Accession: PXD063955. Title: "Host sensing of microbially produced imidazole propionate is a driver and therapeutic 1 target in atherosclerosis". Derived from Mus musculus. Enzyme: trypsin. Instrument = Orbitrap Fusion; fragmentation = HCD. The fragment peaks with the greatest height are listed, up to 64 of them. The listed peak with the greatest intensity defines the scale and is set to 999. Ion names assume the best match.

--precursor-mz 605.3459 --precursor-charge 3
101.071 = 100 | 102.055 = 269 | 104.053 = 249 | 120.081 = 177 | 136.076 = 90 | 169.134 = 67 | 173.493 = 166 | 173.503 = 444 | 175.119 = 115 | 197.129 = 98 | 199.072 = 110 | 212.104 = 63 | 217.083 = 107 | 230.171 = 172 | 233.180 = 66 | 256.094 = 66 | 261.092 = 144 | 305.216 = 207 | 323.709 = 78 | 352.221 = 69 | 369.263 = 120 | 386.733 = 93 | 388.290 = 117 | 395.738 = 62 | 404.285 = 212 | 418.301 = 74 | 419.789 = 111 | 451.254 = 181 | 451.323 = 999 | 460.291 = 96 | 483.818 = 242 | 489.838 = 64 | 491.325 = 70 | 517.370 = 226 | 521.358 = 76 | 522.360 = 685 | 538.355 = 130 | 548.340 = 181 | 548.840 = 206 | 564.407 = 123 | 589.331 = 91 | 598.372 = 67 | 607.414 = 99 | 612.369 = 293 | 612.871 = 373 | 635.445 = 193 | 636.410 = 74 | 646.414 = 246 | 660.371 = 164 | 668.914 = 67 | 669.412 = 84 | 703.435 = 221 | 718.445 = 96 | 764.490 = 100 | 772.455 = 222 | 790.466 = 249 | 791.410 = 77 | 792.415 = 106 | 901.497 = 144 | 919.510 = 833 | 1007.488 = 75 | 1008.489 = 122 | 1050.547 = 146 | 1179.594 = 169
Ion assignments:
y1 +K[TMTpro] 451.323
y2 +A 522.360
y3 +L 635.445
y4 +E 764.490
b1 +[TMTpro]-V 404.285
b2 +I 517.370
b3 +E 646.414
b4 +G 703.435
b5 +S 790.466
b6 +E 919.510
b7 +M 1050.547
b8 +E 1179.594
b5-H2O 772.455
b6-H2O 901.497
int SE-H2O 199.072
int SE 217.083
int EM 261.092
imm(E) 102.055
imm(M) 104.053
whole tag 305.216
Proposed sequence: [TMTpro]-VIEGSEMELAK[TMTpro] (confidence 99%)
Chemical formula: C67[13C]14H138N14[15N]4O25S
Error: +0.4 ppm
Matched intensity: 51%
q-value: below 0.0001
Protein match: Nuclear mitotic apparatus protein 1 (Numa1, E9Q7G0)
Species: Mus musculus
Measured neutral mass: 1813.016 Da
Probable second peptide in the scan: [TMTpro]-K[TMTpro]TQEQLASEMAELTAR (4+, m/z 604.34): y1 175.119, y4 460.291, y5 589.331, y6 660.371, y7 791.410, y9 1007.488